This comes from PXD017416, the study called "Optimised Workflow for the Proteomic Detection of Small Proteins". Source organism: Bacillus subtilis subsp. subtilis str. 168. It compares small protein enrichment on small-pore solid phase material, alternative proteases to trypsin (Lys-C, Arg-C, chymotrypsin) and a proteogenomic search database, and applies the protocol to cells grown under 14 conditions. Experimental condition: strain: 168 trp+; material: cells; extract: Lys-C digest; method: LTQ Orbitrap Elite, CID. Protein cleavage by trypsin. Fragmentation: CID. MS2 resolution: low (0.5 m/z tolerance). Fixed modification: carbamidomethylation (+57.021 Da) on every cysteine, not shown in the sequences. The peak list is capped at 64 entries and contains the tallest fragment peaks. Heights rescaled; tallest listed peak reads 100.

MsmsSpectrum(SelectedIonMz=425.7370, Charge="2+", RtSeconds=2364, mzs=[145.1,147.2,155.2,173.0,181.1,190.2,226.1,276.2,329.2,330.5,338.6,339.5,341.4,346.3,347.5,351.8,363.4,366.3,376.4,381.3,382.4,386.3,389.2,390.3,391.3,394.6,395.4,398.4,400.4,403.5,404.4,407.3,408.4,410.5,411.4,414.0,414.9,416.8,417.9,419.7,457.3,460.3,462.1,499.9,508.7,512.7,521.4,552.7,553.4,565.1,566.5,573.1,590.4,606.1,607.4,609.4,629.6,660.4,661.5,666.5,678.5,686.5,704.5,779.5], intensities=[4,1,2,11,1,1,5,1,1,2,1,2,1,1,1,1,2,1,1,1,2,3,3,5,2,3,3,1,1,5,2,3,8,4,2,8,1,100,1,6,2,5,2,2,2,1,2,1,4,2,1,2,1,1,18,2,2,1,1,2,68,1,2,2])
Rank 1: ATAFAIEK (confidence 0.99)
Monoisotopic mass: 849.4596 Da | Error: -0.2 ppm | Share of listed intensity explained: 66% | Cleavages seen: 6 of 7 | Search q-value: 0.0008 | Source protein: Phenylalanine--tRNA ligase beta subunit (pheT, P17922) | Location: 529-536 | Protein's organism: Bacillus subtilis | Observed mass: 849.459 Da
Fragment matches:
416.8,precursor-H2O^2
678.5,y6
607.4,y5
173.0,b2
460.3,y4
226.1,b3-H2O
390.3,y7^2
145.1,a2
389.2,y3
704.5,b7